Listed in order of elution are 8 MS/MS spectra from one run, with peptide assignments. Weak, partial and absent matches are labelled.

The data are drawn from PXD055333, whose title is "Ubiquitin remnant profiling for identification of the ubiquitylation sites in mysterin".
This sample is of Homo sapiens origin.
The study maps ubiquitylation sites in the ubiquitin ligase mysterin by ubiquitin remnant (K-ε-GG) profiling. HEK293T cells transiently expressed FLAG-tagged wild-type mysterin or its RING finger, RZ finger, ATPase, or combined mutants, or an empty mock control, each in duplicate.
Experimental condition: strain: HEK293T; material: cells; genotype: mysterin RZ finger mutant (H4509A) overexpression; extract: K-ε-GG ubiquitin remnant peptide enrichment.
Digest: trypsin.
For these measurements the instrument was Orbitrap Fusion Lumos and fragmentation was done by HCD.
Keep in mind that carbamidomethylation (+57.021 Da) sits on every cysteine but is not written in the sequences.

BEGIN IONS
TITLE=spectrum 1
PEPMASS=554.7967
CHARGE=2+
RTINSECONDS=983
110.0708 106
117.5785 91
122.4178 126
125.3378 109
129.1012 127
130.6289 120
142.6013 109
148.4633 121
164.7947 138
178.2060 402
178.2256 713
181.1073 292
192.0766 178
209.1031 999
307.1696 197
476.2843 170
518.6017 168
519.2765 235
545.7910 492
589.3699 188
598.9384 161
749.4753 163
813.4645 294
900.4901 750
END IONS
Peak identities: 476.2843 (y3); 589.3699 (y4); 813.4645 (y6); 900.4901 (y7); 519.2765 (y8^2); 209.1031 (b2); 129.1012 (y1-H2O); 181.1073 (a2); 545.7910 (prec-H2O^2); 110.0708 (immonium H)
Best hit: AHSSHLK(+114.04)SK
Probability correct: 0.90
Competing matches: AHSSHLKSK(+114.04), probability 0.05
The peaks do not settle the modification site.
Mods: a diglycine remnant of ubiquitin on K7
Error: +0.3 ppm
Protein match: Cellular tumor antigen p53 (TP53, P04637)
Species: Homo sapiens

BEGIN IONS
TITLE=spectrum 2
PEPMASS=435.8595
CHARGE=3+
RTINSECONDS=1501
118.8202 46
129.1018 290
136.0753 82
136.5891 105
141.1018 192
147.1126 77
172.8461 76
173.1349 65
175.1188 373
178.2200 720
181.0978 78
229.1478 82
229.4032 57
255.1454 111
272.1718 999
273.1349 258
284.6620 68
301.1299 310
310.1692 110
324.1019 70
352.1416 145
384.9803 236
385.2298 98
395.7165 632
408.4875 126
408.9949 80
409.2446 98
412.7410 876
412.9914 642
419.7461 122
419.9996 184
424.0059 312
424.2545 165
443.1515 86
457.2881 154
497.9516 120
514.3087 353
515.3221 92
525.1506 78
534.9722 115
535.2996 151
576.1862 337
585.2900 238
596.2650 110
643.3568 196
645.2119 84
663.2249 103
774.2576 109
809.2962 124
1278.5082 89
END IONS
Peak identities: 175.1188 (y1); 272.1718 (y2); 136.5891 (y2^2); 514.3087 (y3); 643.3568 (y4); 301.1299 (b2); 576.1862 (b4); 663.2249 (b5); 255.1454 (y2-NH3); 443.1515 (b3-H2O); 645.2119 (b5-H2O); 774.2576 (b6-H2O); 273.1349 (a2); 136.0753 (immonium Y)
Best hit: HYCDSEK(+114.04)PR
Probability correct: 0.99
Competing matches: -
Mods: a diglycine remnant of ubiquitin on K7
Error: -0.1 ppm
Protein match: Testin (TES, Q9UGI8)
Species: Homo sapiens

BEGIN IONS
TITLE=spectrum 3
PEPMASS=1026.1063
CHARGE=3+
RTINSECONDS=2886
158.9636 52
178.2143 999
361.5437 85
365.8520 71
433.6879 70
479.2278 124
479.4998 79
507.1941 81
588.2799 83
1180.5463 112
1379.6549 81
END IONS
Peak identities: 479.2278 (y4); 1180.5463 (y11); 1379.6549 (y13); 588.2799 (b6)
Best hit: SSGGK(+114.04)GGSCSQAACSNSAQGSDESLITCKA
Probability correct: 0.60
Competing matches: -

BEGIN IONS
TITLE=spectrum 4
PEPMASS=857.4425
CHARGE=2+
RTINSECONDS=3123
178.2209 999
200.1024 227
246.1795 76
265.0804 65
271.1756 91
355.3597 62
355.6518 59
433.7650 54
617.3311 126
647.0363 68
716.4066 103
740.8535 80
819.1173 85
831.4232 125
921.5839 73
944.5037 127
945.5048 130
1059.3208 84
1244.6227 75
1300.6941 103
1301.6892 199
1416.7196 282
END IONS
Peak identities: 246.1795 (y2); 617.3311 (y6); 716.4066 (y7); 831.4232 (y8); 944.5037 (y9); 1300.6941 (y12); 200.1024 (b3); 945.5048 (y9 isotope)
Best hit: GAAVDGGK(+114.04)LDVGNAEVK
Probability correct: 0.90
Competing matches: -
Mods: a diglycine remnant of ubiquitin on K8
Error: +0.7 ppm
Protein match: B-cell receptor-associated protein 31 (BCAP31, P51572)
Species: Homo sapiens

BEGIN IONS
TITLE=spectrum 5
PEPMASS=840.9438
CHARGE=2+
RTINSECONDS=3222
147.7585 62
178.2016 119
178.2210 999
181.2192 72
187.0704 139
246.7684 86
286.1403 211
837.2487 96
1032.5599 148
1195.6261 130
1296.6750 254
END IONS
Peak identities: 1032.5599 (y9); 1195.6261 (y10); 1296.6750 (y11); 187.0704 (b2); 286.1403 (b3)
Best hit: DAVVTYTAESK(+114.04)GVVK
Probability correct: 0.85
Competing matches: DAVVTYTAESKGVVK(+114.04), probability 0.05
The peaks do not settle the modification site.
Mods: a diglycine remnant of ubiquitin on K11
Error: +0.0 ppm
Protein match: Solute carrier family 12 member 2 (SLC12A2, P55011)
Species: Homo sapiens

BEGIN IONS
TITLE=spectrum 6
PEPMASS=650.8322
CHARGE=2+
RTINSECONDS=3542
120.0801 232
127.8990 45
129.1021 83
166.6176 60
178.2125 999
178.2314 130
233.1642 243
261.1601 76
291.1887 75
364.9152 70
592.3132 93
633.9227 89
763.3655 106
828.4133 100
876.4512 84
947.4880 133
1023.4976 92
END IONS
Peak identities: 763.3655 (y6); 876.4512 (y7); 947.4880 (y8); 129.1021 (y1-H2O)
Best hit: (-17.03)-QK(+114.04)ALVEQMEK
Probability correct: 0.90
Competing matches: -
Mods: cyclisation to pyroglutamate on the N-terminus and a diglycine remnant of ubiquitin on K2
Error: +0.4 ppm
Protein match: Dual E2 ubiquitin-conjugating enzyme/E3 ubiquitin-protein ligase BIRC6 (BIRC6, Q9NR09)
Species: Homo sapiens

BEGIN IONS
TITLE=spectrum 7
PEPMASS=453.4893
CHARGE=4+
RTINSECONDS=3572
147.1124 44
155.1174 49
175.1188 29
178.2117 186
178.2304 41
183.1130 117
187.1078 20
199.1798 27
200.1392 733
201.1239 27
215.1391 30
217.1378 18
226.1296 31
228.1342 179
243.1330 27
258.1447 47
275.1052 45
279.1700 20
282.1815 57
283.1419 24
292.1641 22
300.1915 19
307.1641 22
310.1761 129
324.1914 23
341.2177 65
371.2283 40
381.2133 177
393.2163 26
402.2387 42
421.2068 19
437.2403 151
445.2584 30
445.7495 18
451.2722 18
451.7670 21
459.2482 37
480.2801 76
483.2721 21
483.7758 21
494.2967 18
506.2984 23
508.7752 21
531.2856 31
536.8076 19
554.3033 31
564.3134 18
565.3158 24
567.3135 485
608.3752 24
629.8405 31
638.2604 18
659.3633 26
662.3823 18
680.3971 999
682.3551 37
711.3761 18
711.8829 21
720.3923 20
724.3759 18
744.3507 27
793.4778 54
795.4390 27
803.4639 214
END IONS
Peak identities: 175.1188 (y1); 402.2387 (y3); 531.2856 (y4); 508.7752 (y7^2); 565.3158 (y8^2); 629.8405 (y9^2); 711.3761 (y10^2); 243.1330 (b2); 215.1391 (a2); 711.8829 (y10^2 isotope)
Best hit: IEFYELDKK(+114.04)ENIR
Probability correct: 0.50
Competing matches: IEFYELDK(+114.04)KENIR, probability 0.40
The peaks do not settle the modification site.
Protein match: Phosphomannomutase 2 (PMM2, O15305)
Species: Homo sapiens

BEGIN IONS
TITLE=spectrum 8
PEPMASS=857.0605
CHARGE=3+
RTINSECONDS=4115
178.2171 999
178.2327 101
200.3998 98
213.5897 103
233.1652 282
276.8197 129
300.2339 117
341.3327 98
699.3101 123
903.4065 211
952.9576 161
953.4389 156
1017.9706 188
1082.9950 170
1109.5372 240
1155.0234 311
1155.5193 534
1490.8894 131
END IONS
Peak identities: 699.3101 (y5); 1109.5372 (y9); 903.4065 (y14^2); 952.9576 (y15^2); 1082.9950 (y17^2); 1155.0234 (y19^2); 233.1652 (a2); 1155.5193 (y19^2 isotope)
Best hit: FLGSMEVK(+114.04)SDDHPDVVYETMR
Probability correct: 0.90
Competing matches: -
Mods: a diglycine remnant of ubiquitin on K8
Error: -1.1 ppm
Protein match: DCC-interacting protein 13-alpha (APPL1, Q9UKG1)
Species: Homo sapiens